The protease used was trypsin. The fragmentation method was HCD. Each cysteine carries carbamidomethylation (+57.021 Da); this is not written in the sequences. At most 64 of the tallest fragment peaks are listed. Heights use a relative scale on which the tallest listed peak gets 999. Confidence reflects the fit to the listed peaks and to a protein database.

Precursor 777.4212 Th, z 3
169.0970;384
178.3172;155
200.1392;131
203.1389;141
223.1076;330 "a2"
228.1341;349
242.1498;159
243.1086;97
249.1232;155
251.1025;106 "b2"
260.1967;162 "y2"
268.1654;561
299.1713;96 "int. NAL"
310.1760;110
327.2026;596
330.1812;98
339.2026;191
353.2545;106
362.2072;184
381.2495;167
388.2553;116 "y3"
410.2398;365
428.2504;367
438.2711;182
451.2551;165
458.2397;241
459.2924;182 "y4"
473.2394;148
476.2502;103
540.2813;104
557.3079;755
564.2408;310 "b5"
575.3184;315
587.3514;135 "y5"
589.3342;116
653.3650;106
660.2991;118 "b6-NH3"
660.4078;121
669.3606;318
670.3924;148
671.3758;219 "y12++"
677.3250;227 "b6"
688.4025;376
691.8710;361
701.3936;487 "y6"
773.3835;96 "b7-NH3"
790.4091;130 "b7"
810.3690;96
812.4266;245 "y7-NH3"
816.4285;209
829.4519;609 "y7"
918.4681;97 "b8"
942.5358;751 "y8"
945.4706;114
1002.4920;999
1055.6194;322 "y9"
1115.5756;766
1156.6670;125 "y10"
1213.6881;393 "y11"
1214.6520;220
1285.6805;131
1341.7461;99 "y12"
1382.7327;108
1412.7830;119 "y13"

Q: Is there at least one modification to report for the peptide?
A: None.

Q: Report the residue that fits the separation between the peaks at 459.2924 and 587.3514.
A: The spacing comes out at 128.0590. That corresponds to glutamine (Q), residue mass 128.0586.

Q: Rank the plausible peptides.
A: SYQNALLQAQGTLLQNQAQLK 99%
Likely co-fragmented peptide: VAPAVLGEFPVYYK/2 at m/z 776.93, with b3 268.1654, y2 310.1760, b4 339.2026, b5 438.2711, y3 473.2394, y5 669.3606, y6 816.4285, y7 945.4706, y8 1002.4920, y9 1115.5756, y10 1214.6520, y11 1285.6805, y12 1382.7327